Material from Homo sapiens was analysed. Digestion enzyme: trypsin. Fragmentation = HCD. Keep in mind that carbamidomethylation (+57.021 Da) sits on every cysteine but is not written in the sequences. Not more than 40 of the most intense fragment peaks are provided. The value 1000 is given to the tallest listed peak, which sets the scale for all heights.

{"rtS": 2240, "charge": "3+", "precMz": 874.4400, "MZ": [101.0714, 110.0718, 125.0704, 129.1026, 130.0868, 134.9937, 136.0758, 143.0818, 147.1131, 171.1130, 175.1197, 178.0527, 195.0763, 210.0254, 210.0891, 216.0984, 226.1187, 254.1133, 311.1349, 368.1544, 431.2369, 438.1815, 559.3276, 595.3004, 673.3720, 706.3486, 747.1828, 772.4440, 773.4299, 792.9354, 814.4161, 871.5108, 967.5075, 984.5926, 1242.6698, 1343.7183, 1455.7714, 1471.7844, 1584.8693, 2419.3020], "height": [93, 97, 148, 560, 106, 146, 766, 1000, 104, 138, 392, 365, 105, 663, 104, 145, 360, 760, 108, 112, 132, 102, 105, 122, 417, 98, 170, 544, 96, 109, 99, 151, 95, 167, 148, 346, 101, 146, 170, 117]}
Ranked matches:
1) [Acetyl]-TQGGSQSSYVLQTEELVVNKQQR [almost certain]
PTMs: acetylation on the N-terminus | Formula: C110H181N33O41 | Calculated mass: 2620.3093 Da | Precursor error: -4.2 ppm | Share of listed intensity explained: 51% | Backbone bonds with an ion: 12 of 22 | Organism: Homo sapiens | Residues the ladder does not order: T1-S7, S8-V10
Interpreted peaks: 101.07 [imm. Q], 136.08 [imm. Y], 175.12 [y(1)], 216.10 [int SQ], 254.11 [b(2)-H2O], 311.13 [b(3)-H2O], 368.15 [b(4)-H2O], 431.24 [y(3)], 559.33 [y(4)], 673.37 [y(5)], 772.44 [y(6)], 792.94 [y(13) 2+], 871.51 [y(7)], 967.51 [y(16) 2+], 984.59 [y(8)], 1242.67 [y(10)], 1343.72 [y(11)], 1471.78 [y(12)], 1584.87 [y(13)]